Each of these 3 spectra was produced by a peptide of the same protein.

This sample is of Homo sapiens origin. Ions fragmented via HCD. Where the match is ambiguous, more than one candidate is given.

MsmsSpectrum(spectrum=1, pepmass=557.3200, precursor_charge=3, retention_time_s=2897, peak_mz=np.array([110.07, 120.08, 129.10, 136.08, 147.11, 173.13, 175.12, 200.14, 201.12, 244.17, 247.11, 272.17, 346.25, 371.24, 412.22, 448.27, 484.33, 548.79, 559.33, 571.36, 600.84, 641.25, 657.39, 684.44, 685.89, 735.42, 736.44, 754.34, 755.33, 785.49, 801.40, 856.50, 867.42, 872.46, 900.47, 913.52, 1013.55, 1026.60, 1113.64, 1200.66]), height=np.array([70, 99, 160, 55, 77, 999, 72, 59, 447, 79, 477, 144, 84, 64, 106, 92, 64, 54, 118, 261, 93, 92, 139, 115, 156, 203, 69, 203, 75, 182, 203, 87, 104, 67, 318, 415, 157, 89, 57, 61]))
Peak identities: y1-18 (129.10); y1 (147.11); a2 (173.13); internal-AK (200.14); b2 (201.12); y3 (346.25); internal-PDAK (412.22); y12^2 (600.84); y6 (657.39); y14^2 (685.89); y15^2 (735.42); y8 (856.50); y9 (913.52); b11 (1013.55); y10 (1026.60); y11 (1113.64); y12 (1200.66)
Ranked matches:
1) SIVGLSSLGAQVPDAKK (strong, 90%)

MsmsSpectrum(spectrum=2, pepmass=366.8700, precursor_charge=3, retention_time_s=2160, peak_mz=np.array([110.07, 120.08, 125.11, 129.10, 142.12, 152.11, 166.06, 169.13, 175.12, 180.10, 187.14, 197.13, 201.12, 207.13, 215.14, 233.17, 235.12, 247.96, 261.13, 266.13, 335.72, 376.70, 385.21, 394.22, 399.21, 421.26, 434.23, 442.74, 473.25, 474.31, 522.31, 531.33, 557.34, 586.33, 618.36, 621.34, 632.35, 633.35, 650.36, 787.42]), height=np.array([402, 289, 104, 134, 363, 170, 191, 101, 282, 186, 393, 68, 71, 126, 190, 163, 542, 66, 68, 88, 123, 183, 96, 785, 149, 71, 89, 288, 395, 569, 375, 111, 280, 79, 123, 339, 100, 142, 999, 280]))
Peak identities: imm H (110.07); imm F (120.08); y1 (175.12); a2 (187.14); b2-18 (197.13); internal-PH-28 (207.13); b2 (215.14); internal-PH (235.12); internal-HQ (266.13); y6-18^2 (385.21); y6^2 (394.22); y3 (421.26); y7-17^2 (434.23); y7^2 (442.74); y4 (522.31); y5-18 (632.35); y5 (650.36); y6 (787.42)
Ranked matches:
1) LTPHQTFVR (strong, 90%)

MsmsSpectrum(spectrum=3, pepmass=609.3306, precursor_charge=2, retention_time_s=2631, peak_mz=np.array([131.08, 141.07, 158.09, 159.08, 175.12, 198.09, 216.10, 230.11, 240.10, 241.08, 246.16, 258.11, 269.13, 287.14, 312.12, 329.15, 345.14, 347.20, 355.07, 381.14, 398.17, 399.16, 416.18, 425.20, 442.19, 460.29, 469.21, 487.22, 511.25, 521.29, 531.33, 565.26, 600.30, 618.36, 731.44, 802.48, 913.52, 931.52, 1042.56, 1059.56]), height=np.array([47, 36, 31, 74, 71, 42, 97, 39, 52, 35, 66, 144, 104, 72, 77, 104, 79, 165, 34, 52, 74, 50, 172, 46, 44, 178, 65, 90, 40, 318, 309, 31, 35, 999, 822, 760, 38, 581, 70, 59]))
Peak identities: a2 (131.08); b2-18 (141.07); y1-17 (158.09); b2 (159.08); y1 (175.12); internal-SQ-18 (198.09); internal-SQ (216.10); internal-QE-28 (230.11); internal-QE-18 (240.10); y2 (246.16); internal-QE (258.11); b3-18 (269.13); b3 (287.14); internal-QEA (329.15); internal-SQE (345.14); y3 (347.20); b4-18 (398.17); b4-17 (399.16); b4 (416.18); y4 (460.29); b5-18 (469.21); b5 (487.22); y10-18^2 (521.29); y5 (531.33); b6 (600.30); y6 (618.36); y7 (731.44); y8 (802.48); y9-18 (913.52); y9 (931.52); y10-17 (1042.56)
Ranked matches:
1) ASQEALSALTAR (very strong, 99%)

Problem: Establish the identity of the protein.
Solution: Dolichyl-diphosphooligosaccharide--protein glycosyltransferase subunit 2 (RPN2, P04844).

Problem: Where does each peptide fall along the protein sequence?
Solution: SIVGLSSLGAQVPDAKK (54-70), ASQEALSALTAR (140-151), LTPHQTFVR (429-437).

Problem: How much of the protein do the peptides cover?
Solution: 6% (38 of 631 residues).